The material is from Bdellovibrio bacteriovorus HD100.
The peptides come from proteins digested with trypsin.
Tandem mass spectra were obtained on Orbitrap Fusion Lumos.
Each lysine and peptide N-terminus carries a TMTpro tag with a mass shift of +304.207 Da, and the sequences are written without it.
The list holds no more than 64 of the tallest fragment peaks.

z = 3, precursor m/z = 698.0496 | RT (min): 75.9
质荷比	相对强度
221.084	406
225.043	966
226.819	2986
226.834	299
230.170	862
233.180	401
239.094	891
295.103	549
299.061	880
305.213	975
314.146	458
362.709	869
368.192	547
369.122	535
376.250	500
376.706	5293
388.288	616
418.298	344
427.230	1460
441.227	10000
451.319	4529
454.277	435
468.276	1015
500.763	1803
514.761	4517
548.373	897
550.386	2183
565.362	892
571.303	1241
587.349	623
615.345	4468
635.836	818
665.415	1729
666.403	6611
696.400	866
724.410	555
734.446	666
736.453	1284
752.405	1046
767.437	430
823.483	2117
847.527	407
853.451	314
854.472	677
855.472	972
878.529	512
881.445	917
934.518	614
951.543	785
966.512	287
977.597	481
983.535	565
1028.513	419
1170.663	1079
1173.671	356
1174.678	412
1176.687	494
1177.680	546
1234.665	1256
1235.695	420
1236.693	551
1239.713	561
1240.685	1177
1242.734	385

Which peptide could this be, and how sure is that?
YFHEFLQSADVK
Estimated confidence: confident

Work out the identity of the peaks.
441.227 b(4)²⁺ | 376.706 b(3)²⁺ | 451.319 y(1) | 514.761 b(5)²⁺ | 615.345 b(2) | 550.386 y(2) | 823.483 y(5) | 665.415 y(3) | 736.453 y(4) | 571.303 b(6)²⁺ | 752.405 b(3) | 468.276 b(1) | 305.213 cleaved tag | 881.445 b(4) | 951.543 y(6) | 587.349 a(2) | 934.518 y(6)-NH3 | 724.410 a(3) | 1028.513 b(5) | 853.451 a(4)